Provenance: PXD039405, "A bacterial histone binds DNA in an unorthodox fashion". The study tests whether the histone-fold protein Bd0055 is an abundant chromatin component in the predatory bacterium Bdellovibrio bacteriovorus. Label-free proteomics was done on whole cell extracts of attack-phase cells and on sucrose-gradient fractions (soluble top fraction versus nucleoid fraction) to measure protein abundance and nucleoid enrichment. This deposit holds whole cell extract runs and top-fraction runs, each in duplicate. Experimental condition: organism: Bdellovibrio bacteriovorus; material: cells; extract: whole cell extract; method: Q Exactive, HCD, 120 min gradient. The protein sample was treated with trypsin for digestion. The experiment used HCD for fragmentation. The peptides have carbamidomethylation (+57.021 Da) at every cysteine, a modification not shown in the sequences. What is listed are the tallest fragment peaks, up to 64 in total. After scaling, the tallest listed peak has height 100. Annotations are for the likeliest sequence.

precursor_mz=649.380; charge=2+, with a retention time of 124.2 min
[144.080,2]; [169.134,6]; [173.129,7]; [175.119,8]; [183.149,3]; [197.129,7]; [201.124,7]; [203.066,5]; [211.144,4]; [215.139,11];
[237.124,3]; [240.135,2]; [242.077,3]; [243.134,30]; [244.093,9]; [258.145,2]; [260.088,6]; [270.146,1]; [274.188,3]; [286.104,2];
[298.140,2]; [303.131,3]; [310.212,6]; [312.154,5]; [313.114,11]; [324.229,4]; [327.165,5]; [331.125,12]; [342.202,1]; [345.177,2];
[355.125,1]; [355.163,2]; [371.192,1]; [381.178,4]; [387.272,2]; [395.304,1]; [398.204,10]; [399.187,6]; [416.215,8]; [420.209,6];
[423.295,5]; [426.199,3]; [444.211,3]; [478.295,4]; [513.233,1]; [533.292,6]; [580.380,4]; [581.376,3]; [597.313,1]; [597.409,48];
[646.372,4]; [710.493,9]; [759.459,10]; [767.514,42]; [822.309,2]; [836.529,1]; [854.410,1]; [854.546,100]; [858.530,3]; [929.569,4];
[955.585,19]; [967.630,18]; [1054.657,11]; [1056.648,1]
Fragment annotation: internal-SL-CO 173.129, y1 175.119, internal-LP-CO 183.149, internal-SL 201.124, internal-DS 203.066, internal-LP 211.144, internal-LSG-H2O 240.135, internal-GDS-H2O 242.077, b3 244.093, internal-LSG 258.145, internal-GDS 260.088, y2 274.188, a4 303.131, b4-H2O 313.114, internal-LPL 324.229, b4 331.125, internal-SLSG 345.177, y3 387.272, a5 416.215, internal-PLLV 423.295, b5-H2O 426.199, b5 444.211, b6-H2O 513.233, y5-NH3 580.380, y5 597.409, y6 710.493, y7 767.514, y8-H2O 836.529, y8 854.546, y9 967.630, y10 1054.657
Proposed sequence: AGDSLSGLPLLVR
Match probability: 99%
Modifications: none
Elemental formula: C57H100N16O18
Calculated mass: 1296.7402 Da
Share of listed intensity explained: 66%
Bonds covered: 9 of 12
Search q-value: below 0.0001
Neutral mass: 1296.745 Da
Probable second peptide in the scan: IEVPVLIISGEK [z=2] - b2 243.134, b3 342.202, y4 420.209, y5 533.292, y7 759.459, y8 858.530, y9 955.585